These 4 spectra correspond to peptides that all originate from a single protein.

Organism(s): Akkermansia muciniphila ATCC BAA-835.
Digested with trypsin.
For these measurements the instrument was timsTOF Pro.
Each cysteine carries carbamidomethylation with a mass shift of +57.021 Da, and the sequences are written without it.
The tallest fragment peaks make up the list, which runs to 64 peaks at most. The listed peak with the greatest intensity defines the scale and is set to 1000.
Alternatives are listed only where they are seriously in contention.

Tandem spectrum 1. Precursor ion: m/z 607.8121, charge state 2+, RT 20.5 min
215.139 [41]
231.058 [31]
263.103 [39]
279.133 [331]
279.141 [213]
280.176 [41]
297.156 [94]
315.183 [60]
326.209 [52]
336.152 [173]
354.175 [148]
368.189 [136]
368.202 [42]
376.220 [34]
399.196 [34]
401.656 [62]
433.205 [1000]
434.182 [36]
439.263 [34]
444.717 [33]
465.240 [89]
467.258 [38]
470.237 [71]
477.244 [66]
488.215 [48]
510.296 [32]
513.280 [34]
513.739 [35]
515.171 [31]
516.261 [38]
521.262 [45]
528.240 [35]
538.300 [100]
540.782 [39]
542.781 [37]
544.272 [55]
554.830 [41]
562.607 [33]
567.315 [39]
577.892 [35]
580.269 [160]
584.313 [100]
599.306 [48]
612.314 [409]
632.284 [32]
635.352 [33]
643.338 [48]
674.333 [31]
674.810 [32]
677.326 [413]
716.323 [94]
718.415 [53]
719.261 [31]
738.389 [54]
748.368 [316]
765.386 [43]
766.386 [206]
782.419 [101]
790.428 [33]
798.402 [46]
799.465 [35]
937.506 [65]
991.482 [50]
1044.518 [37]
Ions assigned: y2 +PY at 279.133 | y3 +G at 336.152 | y4 +P at 433.205 | y5 +F at 580.269 | y6 +P at 677.326 | y7 +A at 748.368 | y10 +PAQ at 1044.518 | b5 at 467.258 | b6 +A at 538.300 | b7 +P at 635.352 | b8 +F at 782.419 | b6-NH3 at 521.262 | b8-NH3 at 765.386 | a5 at 439.263 | precursor-NH3²⁺ at 599.306 | int. PAQ at 297.156 | int. PAQA at 368.189 | int. PAQAP at 465.240 | int. PAQAPF at 612.314
Assignment: GIPAQAPFPGPY - very strong, 99%

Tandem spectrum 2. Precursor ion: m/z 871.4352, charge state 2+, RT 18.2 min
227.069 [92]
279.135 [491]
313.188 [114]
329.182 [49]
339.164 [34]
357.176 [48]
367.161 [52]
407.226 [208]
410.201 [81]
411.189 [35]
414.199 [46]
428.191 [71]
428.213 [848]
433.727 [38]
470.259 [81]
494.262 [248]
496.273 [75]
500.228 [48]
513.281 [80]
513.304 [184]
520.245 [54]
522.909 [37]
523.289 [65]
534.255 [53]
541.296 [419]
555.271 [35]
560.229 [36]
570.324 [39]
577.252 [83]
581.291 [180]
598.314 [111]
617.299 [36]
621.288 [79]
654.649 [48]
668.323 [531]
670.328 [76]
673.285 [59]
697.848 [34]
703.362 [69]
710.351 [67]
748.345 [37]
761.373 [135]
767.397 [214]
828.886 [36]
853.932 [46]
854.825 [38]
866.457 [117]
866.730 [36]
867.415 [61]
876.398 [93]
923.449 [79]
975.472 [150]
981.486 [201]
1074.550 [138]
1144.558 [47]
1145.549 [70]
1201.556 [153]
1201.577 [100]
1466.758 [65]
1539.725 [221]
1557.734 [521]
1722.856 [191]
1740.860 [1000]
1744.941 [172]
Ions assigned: y2 +PY at 279.135 | y3 +K at 407.226 | y4 +S at 494.262 | y5 +S at 581.291 | y6 +S at 668.323 | y7 +V at 767.397 | y8 +V at 866.457 | y8²⁺ at 433.727 | y9 +D at 981.486 | y10 +Y at 1144.558 | y11 +G at 1201.577 | y14 +QDI at 1557.734 | b3 +AIQ at 313.188 | b4 +D at 428.213 | b5 +I at 541.296 | b6 +G at 598.314 | b7 +Y at 761.373 | b8 +D at 876.398 | b9 +V at 975.472 | b10 +V at 1074.550 | y14-H2O at 1539.725 | b4-H2O at 410.201 | b4-NH3 at 411.189 | b5-H2O at 523.289 | a5 at 513.304 | a6 at 570.324 | int. IQD at 357.176 | int. QDIG at 414.199 | int. IQDI at 470.259
Assignment: AIQDIGYDVVSSSKPY - very strong, 99%

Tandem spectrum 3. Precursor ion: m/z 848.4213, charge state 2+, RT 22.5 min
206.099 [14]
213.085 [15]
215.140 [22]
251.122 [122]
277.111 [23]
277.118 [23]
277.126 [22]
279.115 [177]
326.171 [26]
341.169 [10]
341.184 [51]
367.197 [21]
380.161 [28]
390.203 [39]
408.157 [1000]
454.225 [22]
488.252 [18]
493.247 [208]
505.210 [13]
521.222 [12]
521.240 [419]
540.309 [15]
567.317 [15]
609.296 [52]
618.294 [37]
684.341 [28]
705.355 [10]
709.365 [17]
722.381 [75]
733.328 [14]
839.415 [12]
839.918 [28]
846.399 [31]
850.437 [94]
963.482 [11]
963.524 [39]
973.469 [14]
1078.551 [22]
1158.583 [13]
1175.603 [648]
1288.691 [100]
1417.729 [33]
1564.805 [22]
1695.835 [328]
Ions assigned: y3 +YGK at 367.197 | y5 +NQ at 609.296 | y6 +L at 722.381 | y7 +Q at 850.437 | y8 +I at 963.524 | y9 +D at 1078.551 | y10 +P at 1175.603 | y11 +I at 1288.691 | y12 +E at 1417.729 | y12²⁺ at 709.365 | y13 +F at 1564.805 | b2 +MF at 279.115 | b3 +E at 408.157 | b4 +I at 521.240 | b5 +P at 618.294 | b6 +D at 733.328 | b7 +I at 846.399 | y6-NH3 at 705.355 | y10-NH3 at 1158.583 | a2 at 251.122 | a3 at 380.161 | a4 at 493.247 | precursor-H2O²⁺ at 839.415 | precursor-NH3²⁺ at 839.918 | precursor at 1695.835 | int. PD at 213.085 | int. FE at 277.118 | int. IPD at 326.171 | int. FEI at 390.203 | int. PDIQ at 454.225
Assignment: MFEIPDIQLNQYGK - very strong, 99%

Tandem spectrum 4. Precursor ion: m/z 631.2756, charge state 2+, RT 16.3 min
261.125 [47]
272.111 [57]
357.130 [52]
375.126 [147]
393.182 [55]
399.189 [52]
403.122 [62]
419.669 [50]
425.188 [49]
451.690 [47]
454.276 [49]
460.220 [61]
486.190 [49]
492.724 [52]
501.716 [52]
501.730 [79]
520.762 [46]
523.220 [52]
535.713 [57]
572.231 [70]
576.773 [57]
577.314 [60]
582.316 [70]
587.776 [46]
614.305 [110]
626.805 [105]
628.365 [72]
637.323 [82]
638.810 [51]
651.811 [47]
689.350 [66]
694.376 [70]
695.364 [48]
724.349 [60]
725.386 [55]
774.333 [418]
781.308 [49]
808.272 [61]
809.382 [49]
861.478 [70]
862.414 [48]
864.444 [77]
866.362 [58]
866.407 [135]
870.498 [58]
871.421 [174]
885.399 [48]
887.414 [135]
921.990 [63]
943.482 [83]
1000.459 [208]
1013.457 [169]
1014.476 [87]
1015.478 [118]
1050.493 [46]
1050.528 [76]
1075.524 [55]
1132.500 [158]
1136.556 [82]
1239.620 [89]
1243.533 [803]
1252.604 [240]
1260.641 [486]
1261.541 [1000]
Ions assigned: y4 at 454.276 | y5 +C at 614.305 | y6 +C at 774.333 | y7 +I at 887.414 | y9 +MN at 1132.500 | b3 +EMN at 375.126 | b6 +ICC at 808.272 | y8-NH3²⁺ at 492.724 | precursor at 1261.541
Assignment: EMNICCHLGK - very strong, 99%

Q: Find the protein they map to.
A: ATP-grasp domain-containing protein (Amuc_0730, B2UQ32).

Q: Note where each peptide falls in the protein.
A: MFEIPDIQLNQYGK (1-14), AIQDIGYDVVSSSKPY (52-67), GIPAQAPFPGPY (145-156), EMNICCHLGK (291-300).

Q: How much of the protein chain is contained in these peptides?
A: Coverage = 52/341 residues = 15%.